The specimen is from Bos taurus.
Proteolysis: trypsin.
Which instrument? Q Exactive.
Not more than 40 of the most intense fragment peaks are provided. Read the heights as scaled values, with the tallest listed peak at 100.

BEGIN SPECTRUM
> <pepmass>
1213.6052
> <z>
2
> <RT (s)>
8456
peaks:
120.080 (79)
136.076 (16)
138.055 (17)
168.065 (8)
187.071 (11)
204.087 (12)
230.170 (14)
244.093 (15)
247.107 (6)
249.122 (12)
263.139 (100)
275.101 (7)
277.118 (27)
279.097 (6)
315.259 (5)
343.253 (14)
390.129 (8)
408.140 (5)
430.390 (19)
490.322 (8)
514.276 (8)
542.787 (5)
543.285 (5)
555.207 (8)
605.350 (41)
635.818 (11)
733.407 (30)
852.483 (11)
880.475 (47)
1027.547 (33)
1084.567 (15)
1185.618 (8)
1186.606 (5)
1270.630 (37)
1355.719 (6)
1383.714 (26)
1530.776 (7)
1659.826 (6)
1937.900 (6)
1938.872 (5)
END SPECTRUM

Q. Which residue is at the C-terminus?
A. F, phenylalanine.

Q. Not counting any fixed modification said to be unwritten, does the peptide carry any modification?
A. Yep: a TMT 6/10/11-plex tag on the N-terminus.

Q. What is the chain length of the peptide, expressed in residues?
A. The peptide has 18 residues.

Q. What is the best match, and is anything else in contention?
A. (+229.16)-LFDQFFGEGLFEYDLLPF
Assignment confidence: 99%
Also possible: nothing close

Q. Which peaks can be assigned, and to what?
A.
- 263.139: y2
- 343.253: b1
- 490.322: b2
- 605.350: b3
- 733.407: b4
- 880.475: b5
- 1027.547: b6
- 1084.567: b7
- 1270.630: b9
- 1383.714: b10
- 1530.776: b11
- 1659.826: b12
- 1937.900: b14
- 315.259: a1
- 852.483: a5
- 1355.719: a10
- 187.071: internal GE
- 244.093: internal DQ
- 249.122: internal FE-CO
- 277.118: internal FE
- 279.097: internal YD
- 390.129: internal EYD-H2O
- 408.140: internal EYD
- 555.207: internal FEYD
- 120.080: Imm-F
- 136.076: Imm-Y
- 230.170: cleaved tag

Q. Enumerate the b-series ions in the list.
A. b1, b2, b3, b4, b5, b6, b7, b9, b10, b11, b12 and b14.

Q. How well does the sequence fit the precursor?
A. The theoretical m/z is 1213.6115, which gives an error of -5.2 ppm.